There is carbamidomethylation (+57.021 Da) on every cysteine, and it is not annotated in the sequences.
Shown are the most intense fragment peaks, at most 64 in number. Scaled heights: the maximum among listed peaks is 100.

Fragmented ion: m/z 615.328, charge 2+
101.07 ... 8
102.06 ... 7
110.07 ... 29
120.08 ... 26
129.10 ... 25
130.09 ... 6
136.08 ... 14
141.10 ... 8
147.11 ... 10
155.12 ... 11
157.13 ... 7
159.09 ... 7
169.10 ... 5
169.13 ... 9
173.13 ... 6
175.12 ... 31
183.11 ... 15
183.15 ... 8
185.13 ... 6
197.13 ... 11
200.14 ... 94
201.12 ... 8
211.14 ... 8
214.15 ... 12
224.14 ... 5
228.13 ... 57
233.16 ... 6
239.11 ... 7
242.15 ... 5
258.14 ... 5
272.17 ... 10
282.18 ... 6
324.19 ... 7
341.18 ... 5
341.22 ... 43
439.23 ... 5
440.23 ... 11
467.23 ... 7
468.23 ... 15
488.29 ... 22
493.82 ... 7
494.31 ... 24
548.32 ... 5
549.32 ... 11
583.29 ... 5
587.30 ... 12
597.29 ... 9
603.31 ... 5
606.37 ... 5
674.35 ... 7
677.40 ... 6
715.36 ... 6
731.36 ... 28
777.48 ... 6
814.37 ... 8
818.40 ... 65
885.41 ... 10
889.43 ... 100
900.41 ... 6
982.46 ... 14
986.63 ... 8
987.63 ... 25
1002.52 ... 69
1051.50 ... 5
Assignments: 175.12 is y1 +R; 488.29 is y4 +AIE; 603.31 is y5 +D; 674.35 is y6 +A; 731.36 is y7 +G; 818.40 is y8 +S; 889.43 is y9 +A; 1002.52 is y10 +L; 228.13 is b2 +NL; 341.22 is b3 +L; 324.19 is b3-17; 200.14 is a2; 157.13 is LA-28 internal; 185.13 is LA internal; 102.06 is Imm-E
Proposed peptide: NLLASGADAIER
Reliability: almost certain, 99%
Next best: none
Modified residues: none; Molecular formula: C51H88N16O19; Calculated monoisotopic mass: 1228.6412 Da; Explained intensity: 53%; Bonds covered: 8 of 11; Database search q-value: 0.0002; Taxon: Mus musculus

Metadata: Derived from Mus musculus. Sample conditions: genotype: wild type; material: forebrain; extract: integral membrane fraction (carbonate-extracted); time: adult. The enzyme used for digestion was trypsin.